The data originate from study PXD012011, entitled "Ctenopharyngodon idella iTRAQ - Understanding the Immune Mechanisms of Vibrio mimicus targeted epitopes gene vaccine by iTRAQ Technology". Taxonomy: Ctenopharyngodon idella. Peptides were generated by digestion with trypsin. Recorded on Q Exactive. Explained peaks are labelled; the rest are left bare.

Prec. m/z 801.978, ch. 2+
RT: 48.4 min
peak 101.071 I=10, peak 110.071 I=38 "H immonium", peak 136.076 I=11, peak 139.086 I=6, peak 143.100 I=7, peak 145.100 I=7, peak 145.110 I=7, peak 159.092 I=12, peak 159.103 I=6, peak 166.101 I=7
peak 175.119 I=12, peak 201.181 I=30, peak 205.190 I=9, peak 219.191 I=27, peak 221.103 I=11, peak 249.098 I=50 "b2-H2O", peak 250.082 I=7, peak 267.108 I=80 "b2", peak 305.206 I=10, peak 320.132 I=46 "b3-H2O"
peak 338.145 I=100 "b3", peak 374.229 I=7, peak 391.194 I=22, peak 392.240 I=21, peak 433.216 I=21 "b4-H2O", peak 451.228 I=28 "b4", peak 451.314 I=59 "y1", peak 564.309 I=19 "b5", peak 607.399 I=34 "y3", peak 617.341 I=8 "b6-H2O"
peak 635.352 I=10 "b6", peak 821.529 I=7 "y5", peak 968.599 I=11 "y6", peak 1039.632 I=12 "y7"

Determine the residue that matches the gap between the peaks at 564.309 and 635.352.
The residue matching the gap of 71.043 is alanine (A), residue mass 71.037.

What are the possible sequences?
EHALLAFTLGVK[iTRAQ8plex]
Confidence in the match: 99%
Other possibilities: none found

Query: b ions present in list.
b2, b3, b4, b5 and b6.